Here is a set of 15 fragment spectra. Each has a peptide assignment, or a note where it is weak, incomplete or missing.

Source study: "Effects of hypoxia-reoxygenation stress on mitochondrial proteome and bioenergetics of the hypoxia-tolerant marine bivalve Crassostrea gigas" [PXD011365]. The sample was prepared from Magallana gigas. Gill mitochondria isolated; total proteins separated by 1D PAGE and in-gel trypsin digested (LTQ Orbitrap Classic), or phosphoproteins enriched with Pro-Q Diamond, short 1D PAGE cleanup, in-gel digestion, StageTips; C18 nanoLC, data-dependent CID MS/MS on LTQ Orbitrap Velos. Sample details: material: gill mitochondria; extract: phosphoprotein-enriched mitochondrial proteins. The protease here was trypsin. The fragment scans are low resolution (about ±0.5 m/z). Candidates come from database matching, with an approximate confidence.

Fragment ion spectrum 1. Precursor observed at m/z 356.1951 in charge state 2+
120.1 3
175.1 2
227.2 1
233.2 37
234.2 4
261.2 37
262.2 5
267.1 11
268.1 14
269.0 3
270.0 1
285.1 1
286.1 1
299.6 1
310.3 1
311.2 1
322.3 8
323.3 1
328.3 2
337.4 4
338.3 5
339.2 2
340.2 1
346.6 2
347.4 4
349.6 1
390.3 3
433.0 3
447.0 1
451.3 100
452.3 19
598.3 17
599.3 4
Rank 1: no reliable match

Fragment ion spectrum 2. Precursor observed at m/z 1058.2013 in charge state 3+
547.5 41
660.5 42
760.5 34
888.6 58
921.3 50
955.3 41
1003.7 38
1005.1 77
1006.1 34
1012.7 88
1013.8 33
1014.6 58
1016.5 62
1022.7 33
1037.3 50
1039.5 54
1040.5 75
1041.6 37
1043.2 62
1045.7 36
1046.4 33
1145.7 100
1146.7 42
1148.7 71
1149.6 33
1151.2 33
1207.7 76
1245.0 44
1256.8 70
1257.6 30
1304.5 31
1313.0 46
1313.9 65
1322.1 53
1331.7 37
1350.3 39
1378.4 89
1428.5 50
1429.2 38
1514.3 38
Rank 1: unidentified

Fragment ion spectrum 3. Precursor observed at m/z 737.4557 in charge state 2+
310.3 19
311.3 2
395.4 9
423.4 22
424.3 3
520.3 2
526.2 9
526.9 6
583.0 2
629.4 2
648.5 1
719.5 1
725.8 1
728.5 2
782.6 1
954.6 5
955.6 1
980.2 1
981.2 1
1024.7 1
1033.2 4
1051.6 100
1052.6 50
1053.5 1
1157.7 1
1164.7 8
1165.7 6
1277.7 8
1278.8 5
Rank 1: unidentified

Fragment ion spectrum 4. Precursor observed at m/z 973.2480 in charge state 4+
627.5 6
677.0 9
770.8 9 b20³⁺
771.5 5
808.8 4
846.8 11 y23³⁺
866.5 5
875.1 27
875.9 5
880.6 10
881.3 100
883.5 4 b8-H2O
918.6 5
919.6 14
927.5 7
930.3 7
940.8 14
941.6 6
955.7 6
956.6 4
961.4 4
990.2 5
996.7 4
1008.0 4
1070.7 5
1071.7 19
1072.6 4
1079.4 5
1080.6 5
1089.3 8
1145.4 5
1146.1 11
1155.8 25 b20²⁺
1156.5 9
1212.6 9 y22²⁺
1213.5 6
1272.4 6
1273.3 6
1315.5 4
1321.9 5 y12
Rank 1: TQQQSLQSSIDHLTRTTQQQASTIGSLTSQLNNFK 0.45

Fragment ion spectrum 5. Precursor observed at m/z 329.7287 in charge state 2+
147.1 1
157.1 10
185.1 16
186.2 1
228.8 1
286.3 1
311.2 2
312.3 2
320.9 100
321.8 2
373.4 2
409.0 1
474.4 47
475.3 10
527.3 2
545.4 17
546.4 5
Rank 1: unidentified

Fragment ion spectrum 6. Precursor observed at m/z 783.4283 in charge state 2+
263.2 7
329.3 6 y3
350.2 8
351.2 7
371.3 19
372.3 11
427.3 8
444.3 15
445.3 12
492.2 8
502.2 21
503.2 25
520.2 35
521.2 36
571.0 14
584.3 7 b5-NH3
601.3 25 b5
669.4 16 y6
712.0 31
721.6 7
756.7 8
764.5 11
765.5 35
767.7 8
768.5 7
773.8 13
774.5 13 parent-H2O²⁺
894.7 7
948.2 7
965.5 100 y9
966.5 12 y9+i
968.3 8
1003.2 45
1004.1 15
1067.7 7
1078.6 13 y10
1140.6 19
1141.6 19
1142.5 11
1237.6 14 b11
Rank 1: DLMQLPAQQVLGPR 0.80

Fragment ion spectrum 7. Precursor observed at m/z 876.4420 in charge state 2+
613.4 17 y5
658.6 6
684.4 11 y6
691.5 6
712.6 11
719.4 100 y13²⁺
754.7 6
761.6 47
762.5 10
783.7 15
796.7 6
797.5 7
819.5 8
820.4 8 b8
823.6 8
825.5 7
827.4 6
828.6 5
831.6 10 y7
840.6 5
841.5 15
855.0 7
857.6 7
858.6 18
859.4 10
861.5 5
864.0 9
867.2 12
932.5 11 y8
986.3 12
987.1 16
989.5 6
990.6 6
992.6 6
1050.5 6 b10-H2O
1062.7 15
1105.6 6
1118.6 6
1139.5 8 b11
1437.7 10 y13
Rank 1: [Acetyl]-SNAPPPDVTFAPNLNR 0.85

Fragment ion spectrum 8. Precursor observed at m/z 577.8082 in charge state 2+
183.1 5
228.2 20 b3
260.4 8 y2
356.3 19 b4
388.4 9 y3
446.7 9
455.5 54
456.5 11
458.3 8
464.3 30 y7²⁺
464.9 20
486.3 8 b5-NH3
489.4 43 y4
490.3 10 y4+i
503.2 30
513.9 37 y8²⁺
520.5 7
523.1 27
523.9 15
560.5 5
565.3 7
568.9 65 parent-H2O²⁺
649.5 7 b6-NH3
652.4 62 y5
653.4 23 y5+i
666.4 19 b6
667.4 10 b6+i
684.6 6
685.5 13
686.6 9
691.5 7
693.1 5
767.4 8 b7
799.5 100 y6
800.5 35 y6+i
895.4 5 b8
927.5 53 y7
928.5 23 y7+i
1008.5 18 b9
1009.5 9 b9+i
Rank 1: AGVQFYTQLK 0.90

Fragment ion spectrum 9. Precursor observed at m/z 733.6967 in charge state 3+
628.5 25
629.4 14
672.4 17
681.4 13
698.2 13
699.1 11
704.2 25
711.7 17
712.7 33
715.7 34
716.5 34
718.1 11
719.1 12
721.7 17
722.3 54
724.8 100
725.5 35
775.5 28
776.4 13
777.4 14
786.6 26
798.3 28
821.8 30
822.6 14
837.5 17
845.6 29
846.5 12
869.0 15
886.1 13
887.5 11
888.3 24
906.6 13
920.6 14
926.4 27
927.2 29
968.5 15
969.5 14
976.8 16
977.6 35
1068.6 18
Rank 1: no confident match

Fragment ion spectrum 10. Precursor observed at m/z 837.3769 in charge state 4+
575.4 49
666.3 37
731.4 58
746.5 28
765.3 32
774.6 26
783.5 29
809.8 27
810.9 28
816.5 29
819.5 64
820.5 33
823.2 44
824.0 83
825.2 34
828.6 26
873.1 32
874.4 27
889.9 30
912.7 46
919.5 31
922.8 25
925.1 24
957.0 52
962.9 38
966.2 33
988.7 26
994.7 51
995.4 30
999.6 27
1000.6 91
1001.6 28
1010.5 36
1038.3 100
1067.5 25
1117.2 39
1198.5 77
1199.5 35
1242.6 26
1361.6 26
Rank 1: unassigned

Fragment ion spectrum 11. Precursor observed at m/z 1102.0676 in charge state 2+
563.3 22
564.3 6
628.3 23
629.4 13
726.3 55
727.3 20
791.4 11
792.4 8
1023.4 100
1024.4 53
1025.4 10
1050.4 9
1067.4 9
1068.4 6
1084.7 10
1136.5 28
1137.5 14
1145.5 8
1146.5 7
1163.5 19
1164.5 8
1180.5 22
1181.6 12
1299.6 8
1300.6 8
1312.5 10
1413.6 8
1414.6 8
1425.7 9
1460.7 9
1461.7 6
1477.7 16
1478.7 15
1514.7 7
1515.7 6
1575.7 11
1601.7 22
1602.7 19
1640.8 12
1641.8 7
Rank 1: not identified

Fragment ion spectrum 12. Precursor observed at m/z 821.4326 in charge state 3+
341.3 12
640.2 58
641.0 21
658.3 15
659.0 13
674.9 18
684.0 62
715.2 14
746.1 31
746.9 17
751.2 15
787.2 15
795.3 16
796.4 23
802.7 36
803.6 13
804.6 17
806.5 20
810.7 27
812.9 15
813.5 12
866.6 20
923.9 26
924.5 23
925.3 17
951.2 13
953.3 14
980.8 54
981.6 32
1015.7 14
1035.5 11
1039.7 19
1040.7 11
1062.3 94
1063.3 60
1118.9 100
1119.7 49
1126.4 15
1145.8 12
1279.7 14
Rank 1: unassigned

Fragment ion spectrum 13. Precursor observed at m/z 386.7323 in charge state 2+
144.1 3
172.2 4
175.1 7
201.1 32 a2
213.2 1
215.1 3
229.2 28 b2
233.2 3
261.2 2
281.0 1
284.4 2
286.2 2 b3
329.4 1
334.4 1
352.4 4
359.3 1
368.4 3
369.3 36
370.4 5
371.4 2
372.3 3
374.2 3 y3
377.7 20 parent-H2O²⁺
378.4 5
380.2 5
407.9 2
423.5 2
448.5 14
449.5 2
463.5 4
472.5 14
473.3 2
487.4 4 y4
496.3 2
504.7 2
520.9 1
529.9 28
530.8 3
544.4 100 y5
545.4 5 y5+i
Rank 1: DIGINIK 0.30 or DLGLNLK 0.30

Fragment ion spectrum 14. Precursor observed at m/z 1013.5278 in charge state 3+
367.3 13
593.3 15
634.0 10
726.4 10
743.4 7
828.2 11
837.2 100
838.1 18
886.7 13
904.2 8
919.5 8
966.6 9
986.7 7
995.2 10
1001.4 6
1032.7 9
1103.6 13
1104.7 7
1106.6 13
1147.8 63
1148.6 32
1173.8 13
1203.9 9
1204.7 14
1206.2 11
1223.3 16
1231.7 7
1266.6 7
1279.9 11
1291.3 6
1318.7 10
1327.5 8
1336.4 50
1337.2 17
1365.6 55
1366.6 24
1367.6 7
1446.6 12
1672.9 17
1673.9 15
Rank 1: no confident match

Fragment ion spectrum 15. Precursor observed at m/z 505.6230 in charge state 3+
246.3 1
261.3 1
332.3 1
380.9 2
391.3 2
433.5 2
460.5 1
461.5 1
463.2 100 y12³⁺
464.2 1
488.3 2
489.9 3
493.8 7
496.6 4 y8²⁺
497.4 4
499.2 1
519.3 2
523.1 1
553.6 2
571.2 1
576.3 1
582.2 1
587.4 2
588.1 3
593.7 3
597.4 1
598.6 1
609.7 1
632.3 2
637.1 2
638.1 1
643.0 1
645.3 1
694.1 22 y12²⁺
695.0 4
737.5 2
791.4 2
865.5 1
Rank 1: GAPAILVENEKFVK 0.98